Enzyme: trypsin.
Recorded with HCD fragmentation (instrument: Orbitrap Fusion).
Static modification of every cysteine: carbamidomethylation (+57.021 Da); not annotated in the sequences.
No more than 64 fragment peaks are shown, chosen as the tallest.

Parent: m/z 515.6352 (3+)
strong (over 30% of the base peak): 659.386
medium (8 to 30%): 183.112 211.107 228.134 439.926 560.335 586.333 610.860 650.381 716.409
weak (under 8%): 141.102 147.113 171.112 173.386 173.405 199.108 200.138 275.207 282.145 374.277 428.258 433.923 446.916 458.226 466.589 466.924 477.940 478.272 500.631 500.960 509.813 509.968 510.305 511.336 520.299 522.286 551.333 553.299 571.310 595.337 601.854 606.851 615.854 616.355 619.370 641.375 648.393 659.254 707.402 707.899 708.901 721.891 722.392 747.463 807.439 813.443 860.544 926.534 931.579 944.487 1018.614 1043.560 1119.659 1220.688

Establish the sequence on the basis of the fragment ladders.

For the precursor at m/z 515.6352 in charge state 3+, the neutral mass is 1543.884 Da.

y-ion ladder, read starting at the C-terminus, from H2O plus a proton (19.018):
y1 147.113: +128.095 = K
y2 275.207: +128.094 = K
y3 374.277: +99.070 = V
y4 511.336: +137.059 = H
y5 648.393: +137.057 = H
y6 747.463: +99.070 = V
y7 860.544: +113.081 = L/I
y8 931.579: +71.035 = A
y9 1018.614: +87.035 = S
y10 1119.659: +101.045 = T
Intact peptide (MH+) less the final y ion: 425.23 = a gap that this step does not resolve

Partial sequence: [gap 425.23]TSALVHHVKK. Leu and Ile weigh the same, so both are written L.

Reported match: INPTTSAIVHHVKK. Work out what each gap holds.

- INPT: calculated 425.227, observed 425.23
Whole peptide: calculated 1543.883 Da, measured 1543.884.

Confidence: near certain, 99%
Peak labels:
y1	147.11
internal PT-CO	171.11
internal PT	199.11
a2	200.14
b2-NH3	211.11
b2	228.13
y2	275.21
y3	374.28
y12 3+	439.93
internal PTTSA	458.23
y13 3+	477.94
y13 3+ M+1	478.27
y9 2+	509.81
y4	511.34
y10-H2O 2+	551.33
y10 2+	560.34
internal PTTSAI	571.31
y11-H2O 2+	601.85
y11 2+	610.86
y5	648.39
y12-H2O 2+	650.38
y12 2+	659.39
y13-H2O 2+	707.40
y13-NH3 2+	707.90
y13 2+	716.41
y6	747.46
y7	860.54
y8	931.58
y9	1018.61
y10	1119.66